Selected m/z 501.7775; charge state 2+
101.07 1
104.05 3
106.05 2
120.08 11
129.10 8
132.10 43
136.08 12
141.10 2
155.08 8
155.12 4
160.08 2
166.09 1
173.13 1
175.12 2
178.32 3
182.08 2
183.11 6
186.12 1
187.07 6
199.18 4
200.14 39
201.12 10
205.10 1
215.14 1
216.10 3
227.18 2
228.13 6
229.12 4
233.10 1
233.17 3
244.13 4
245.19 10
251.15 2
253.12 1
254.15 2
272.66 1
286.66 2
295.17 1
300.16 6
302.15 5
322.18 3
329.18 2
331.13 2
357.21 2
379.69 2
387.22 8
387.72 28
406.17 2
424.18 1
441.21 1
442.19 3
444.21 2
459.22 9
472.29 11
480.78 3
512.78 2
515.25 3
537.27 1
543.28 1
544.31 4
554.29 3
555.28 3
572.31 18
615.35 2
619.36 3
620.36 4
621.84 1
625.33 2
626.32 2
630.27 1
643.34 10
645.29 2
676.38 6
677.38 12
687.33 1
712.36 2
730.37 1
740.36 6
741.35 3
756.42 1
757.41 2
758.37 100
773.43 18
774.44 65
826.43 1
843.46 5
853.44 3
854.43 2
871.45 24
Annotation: 132.10 = y1 | 245.19 = y2 | 244.13 = b2 | 459.22 = b4 | 572.31 = b5 | 286.66 = b5++ | 643.34 = b6 | 322.18 = b6++ | 758.37 = b7 | 379.69 = b7++ | 871.45 = b8 | 227.18 = y2-H2O | 441.21 = b4-H2O | 442.19 = b4-NH3 | 554.29 = b5-H2O | 555.28 = b5-NH3 | 625.33 = b6-H2O | 626.32 = b6-NH3 | 740.36 = b7-H2O | 741.35 = b7-NH3 | 853.44 = b8-H2O | 854.43 = b8-NH3 | 544.31 = a5 | 615.35 = a6 | 730.37 = a7 | 843.46 = a8 | 187.07 = internal AD | 201.12 = internal DI-CO | 216.10 = internal SQ | 229.12 = internal DI | 300.16 = internal IAD | 329.18 = internal SQI | 331.13 = internal DSQ | 444.21 = internal DSQI | 101.07 = imm. Q
Best match: KDSQIADIL
Confidence in the match: 0.99
Modifications: none; Calculated monoisotopic mass: 1001.5393 Da; Precursor mass error: +1.1 ppm; Source protein: Syntenin-1 (SDCBP, O00560)

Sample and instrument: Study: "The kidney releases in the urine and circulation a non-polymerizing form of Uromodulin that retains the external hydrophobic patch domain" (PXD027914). Material from Homo sapiens was analysed. Experimental condition: method: Orbitrap Fusion Lumos, chymotrypsin digest, EThcD. Proteolysis was carried out with chymotrypsin. The method of fragmentation was HCD.